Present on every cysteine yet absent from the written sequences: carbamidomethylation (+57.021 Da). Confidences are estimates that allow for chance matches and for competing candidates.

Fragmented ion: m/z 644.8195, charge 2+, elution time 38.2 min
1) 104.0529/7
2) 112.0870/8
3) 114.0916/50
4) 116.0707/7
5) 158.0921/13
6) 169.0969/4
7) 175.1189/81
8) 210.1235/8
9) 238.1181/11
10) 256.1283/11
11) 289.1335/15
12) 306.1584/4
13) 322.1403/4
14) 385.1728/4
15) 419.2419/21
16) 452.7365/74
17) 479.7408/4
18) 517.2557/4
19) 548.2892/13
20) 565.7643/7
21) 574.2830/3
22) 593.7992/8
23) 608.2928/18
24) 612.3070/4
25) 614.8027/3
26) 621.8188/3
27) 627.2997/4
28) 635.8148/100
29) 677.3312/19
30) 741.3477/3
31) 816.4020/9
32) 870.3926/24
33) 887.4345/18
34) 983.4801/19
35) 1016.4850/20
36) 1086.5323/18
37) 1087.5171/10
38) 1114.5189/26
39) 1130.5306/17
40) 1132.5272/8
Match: [Acetyl]-VNEAREELMR
Assignment confidence: 90%
Next best: none in contention
Mods: acetylation on the N-terminus
Formula: C52H89N17O19S
Explained intensity: 85%
Interpreted peaks:
* 104.0529 = immonium M
* 112.0870 = immonium R-17
* 114.0916 = a1
* 158.0921 = y1-17
* 175.1189 = y1
* 238.1181 = b2-18
* 256.1283 = b2
* 289.1335 = y2-17
* 306.1584 = y2
* 385.1728 = b3
* 419.2419 = y3
* 452.7365 = y7(2+)
* 517.2557 = y8(2+)
* 548.2892 = y4
* 565.7643 = y9-17(2+)
* 574.2830 = y9(2+)
* 612.3070 = b5
* 635.8148 = precursor-18(2+)
* 677.3312 = y5
* 741.3477 = b6
* 816.4020 = y6-17
* 870.3926 = b7
* 887.4345 = y7-17
* 983.4801 = b8
* 1016.4850 = y8-17
* 1114.5189 = b9
* 1130.5306 = y9-17

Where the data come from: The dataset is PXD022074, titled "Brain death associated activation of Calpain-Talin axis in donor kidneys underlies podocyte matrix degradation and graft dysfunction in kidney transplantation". This sample is of Homo sapiens origin. Conditions of this sample: run type: fraction series; material: kidney cortex biopsy, pooled; fraction: gel slice 21. The digestion used trypsin. Data were collected on Q Exactive HF.